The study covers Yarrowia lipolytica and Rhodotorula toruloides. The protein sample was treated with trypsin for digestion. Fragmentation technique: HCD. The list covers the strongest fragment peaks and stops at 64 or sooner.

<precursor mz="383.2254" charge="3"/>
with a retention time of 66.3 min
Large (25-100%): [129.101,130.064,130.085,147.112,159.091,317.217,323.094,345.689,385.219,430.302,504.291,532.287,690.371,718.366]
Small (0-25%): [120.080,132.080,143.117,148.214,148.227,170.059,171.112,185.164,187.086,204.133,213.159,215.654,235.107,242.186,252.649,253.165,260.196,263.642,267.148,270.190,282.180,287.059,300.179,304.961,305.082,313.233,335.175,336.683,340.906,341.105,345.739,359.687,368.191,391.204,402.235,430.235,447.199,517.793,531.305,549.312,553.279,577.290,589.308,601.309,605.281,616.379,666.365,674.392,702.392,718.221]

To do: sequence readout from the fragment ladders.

Taking the precursor at m/z 383.2254 with its charge of 3+, we get a neutral mass of 1146.654 Da.

The y ions, taken from the C-terminus, build up from water plus a proton (19.018):
y1 147.112: +128.094 = K
y2 260.196: +113.084 = L/I
y3 317.217: +57.021 = G
y4 430.302: +113.085 = L/I
y5 616.379: +186.077 = W
Spacing between the final y ion and MH+: 531.28 = a stretch that the mass alone does not identify

b ions, from the N-terminus, starting at a proton (1.007):
b2 270.190: +269.183 = maybe L/I + R; order not shown
b3 385.219: +115.029 = D
b4 532.287: +147.068 = F
b5 718.366: +186.079 = W

That gives (269.183 Da)DFWLGLK; these steps do not settle the rest. L = Leu or Ile.

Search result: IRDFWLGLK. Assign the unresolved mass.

The gap of 269.183 is IR, calculated 269.185.
Peptide mass: 1146.655 Da (calculated).

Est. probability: 99%
Annotation:
317.217 → y3
159.091 → imm W
430.302 → y4
532.287 → b4
718.366 → b5
147.112 → y1
385.219 → b3
690.371 → a5
504.291 → a4
130.085 → y1-NH3
129.101 → y1-H2O
143.117 → internal LG-CO
120.080 → imm F
260.196 → y2
253.165 → b2-NH3
359.687 → b5++
270.190 → b2
605.281 → internal RDFW
171.112 → internal LG
616.379 → y5
517.793 → y8++
368.191 → b3-NH3
215.654 → y4++
300.179 → y5-NH3++
242.186 → y2-H2O